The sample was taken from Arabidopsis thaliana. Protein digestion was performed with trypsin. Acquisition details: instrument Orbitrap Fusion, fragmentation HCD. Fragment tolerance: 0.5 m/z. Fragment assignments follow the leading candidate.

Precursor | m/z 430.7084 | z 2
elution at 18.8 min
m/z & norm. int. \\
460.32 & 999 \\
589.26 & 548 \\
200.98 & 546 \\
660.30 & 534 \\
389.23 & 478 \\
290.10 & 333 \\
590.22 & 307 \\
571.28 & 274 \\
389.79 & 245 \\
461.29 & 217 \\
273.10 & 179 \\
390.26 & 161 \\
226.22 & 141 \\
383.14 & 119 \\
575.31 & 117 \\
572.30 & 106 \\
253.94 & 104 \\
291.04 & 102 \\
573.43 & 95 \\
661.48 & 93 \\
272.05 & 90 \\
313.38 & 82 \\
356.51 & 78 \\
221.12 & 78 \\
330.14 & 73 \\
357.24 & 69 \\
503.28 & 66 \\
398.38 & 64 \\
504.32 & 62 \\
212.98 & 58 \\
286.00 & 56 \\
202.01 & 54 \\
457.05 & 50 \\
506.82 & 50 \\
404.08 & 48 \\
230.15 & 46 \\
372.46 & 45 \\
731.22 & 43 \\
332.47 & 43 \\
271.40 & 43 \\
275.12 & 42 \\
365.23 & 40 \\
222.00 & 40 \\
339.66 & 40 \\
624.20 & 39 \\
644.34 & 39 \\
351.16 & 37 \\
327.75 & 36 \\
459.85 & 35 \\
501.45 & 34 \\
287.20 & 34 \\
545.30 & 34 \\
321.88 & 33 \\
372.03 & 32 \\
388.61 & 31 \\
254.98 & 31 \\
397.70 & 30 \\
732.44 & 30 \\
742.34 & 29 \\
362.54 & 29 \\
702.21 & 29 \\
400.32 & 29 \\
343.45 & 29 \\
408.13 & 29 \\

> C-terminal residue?
Arginine, written R.

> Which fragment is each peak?
460.32 is y4; 589.26 is y5; 200.98 is b2; 660.30 is y6; 389.23 is y3; 290.10 is y2; 571.28 is b6; 461.29 is y4 iso1; 273.10 is y2-NH3; 383.14 is b4-H2O; 572.30 is b6 iso1; 253.94 is b3-H2O; 661.48 is y6 iso1; 272.05 is b3

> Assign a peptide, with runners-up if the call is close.
EAAEAVDR
Confidence: high, 99%
Could also be: none

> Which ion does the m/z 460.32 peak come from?
The ion at m/z 460.32 is y4, corresponding to the last 4 residues (AVDR), charge 1+.

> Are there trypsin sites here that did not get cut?
There are none.